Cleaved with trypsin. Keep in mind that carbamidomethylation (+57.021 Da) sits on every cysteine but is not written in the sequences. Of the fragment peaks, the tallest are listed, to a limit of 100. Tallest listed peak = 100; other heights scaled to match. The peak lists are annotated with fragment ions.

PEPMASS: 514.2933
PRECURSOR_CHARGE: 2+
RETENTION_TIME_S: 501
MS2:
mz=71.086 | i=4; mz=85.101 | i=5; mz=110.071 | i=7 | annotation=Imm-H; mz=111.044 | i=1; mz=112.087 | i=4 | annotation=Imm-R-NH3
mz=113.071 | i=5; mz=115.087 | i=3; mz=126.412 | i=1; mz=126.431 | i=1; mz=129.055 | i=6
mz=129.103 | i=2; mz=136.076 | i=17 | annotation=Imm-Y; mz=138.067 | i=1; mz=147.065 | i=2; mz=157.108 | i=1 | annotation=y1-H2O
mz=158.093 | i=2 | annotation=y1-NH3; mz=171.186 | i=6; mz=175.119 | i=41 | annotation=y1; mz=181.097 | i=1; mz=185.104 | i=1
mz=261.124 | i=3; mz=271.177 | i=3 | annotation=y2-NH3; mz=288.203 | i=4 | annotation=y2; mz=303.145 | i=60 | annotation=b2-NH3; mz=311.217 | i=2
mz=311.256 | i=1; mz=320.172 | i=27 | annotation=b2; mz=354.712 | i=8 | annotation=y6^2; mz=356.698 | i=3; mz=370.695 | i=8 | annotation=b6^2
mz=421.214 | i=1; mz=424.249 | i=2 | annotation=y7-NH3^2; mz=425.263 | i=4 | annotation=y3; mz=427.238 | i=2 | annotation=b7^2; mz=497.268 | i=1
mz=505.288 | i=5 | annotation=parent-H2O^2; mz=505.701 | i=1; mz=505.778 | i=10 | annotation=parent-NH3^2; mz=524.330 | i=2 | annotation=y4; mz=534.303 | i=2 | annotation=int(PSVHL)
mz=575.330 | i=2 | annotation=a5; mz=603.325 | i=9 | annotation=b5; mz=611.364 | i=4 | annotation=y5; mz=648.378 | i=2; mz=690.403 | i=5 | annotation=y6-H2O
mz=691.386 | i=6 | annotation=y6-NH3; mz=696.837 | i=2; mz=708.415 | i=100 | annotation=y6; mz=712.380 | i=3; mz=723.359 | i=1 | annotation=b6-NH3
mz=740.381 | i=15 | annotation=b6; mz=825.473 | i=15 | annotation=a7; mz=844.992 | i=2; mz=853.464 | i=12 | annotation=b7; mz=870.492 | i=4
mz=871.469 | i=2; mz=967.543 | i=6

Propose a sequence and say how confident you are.
YRPSVHLR
Chance of being right: 99%

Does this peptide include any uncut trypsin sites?
No missed cleavages.

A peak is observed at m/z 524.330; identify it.
Assignment for m/z 524.330: y4, i.e. the last 4 residues (VHLR), charge 1+.

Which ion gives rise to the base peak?
The annotation at m/z 708.415 is y6, which stands for the last 6 residues (PSVHLR), charge 1+.